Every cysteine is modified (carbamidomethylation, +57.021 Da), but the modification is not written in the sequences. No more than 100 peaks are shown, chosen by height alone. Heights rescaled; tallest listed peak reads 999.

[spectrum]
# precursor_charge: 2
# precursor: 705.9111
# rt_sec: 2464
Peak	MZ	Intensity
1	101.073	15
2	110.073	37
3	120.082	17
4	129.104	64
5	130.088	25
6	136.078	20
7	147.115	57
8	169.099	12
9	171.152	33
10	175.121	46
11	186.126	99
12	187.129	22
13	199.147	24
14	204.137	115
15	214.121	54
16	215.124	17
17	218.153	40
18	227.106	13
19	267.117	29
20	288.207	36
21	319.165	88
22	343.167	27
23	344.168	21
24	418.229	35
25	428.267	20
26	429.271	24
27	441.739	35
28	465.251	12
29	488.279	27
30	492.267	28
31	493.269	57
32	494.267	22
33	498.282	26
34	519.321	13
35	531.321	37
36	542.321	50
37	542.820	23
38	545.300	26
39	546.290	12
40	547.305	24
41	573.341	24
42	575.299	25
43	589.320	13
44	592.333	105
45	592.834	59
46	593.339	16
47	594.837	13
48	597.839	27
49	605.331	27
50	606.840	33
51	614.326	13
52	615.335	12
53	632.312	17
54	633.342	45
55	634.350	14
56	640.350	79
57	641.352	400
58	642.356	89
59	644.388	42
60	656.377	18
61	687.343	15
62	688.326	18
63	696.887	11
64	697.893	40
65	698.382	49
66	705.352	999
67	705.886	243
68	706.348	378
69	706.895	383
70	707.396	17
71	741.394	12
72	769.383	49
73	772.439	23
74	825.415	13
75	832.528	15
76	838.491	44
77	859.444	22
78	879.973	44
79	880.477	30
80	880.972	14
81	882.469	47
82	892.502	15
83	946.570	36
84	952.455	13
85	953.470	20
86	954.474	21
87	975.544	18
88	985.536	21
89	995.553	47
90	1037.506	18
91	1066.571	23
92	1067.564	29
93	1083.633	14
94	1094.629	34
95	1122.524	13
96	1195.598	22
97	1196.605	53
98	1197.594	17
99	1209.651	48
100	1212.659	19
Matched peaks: [(110.07, "imm. H"), (129.10, "y1-H2O"), (130.09, "y1-NH3"), (147.12, "y1"), (171.15, "a2"), (199.15, "b2"), (218.15, "y2"), (465.25, "b4"), (488.28, "b9-H2O^2"), (519.32, "y5"), (542.32, "y10^2"), (542.82, "y10^2 iso1"), (597.84, "y11-H2O^2"), (606.84, "y11^2"), (656.38, "y12^2"), (832.53, "y8"), (892.50, "b8"), (946.57, "y9"), (975.54, "b9-H2O"), (1083.63, "y10")]
Top hit: VVEHNSLITSIAK
Est. probability: 99%
Modified residues: none
Chemical formula: C62H107N17O20
Precursor mass error: +14.0 ppm
Share of listed intensity explained: 11%
Backbone bonds with an ion: 8 of 12
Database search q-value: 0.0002
Precursor neutral mass: 1409.808 Da
Order not shown by the fragments: S6-I8, T9-I11

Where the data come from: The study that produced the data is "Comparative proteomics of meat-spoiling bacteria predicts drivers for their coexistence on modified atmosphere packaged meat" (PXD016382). The sample: material: bacterial cells; medium: meat simulation medium; time: exponential growth phase. The digesting enzyme was trypsin. Peptides were fragmented with HCD and the spectra were recorded on Q Exactive HF-X.